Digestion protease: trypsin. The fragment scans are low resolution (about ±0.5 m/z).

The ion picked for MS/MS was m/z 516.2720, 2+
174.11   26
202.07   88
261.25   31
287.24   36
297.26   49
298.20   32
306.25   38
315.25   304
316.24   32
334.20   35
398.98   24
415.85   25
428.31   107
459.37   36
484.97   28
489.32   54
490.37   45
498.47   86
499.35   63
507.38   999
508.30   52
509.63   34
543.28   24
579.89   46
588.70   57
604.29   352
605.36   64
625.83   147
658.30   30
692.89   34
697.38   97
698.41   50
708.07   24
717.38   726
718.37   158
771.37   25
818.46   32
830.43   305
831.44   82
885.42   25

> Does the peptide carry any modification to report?
Negative.

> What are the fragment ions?
m/z 174.11: a2
m/z 202.07: b2
m/z 261.25: y2
m/z 287.24: a3
m/z 297.26: b3-H2O
m/z 315.25: b3
m/z 415.85: y7^2
m/z 428.31: b4
m/z 459.37: y8^2
m/z 489.32: y4
m/z 507.38: precursor-H2O^2
m/z 543.28: b5
m/z 604.29: y5
m/z 605.36: y5 iso1
m/z 658.30: b6
m/z 717.38: y6
m/z 718.37: y6 iso1
m/z 771.37: b7
m/z 830.43: y7
m/z 831.44: y7 iso1
m/z 885.42: b8

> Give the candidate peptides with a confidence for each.
1. NSLLDDINK	0.99

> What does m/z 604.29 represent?
That's y5 at m/z 604.29, in other words the last 5 residues (DDINK), charge 1+.

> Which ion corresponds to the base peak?
m/z 507.38 is due to precursor-H2O^2, that is, the whole peptide after loss of water.

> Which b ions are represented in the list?
b2, b3, b4, b5, b6, b7 and b8.